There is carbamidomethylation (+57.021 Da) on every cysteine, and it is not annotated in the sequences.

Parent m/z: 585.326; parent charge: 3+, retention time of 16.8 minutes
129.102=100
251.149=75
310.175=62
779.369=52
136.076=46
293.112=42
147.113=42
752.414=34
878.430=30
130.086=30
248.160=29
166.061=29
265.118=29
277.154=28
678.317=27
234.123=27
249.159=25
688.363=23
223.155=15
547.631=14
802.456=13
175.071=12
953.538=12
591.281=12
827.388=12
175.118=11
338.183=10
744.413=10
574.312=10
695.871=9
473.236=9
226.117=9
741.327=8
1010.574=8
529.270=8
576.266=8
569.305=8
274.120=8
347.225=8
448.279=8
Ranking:
1) LHKLDHGPATHVTVTK	0.99
Explained intensity: 45%
Bonds covered: 10 of 15
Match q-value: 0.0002
Peak assignments: 129.10 y1-H2O; 130.09 y1-NH3; 147.11 y1; 223.16 a2; 226.12 GPA internal; 248.16 y2; 251.15 b2; 338.18 THV internal; 347.23 y3; 448.28 y4; 547.63 y15+++; 574.31 y11++; 688.36 y13++; 744.41 b6; 752.41 y14++; 953.54 y9

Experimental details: This one is from Nasonia vitripennis. Enzyme: trypsin. Acquisition was done on Q Exactive HF.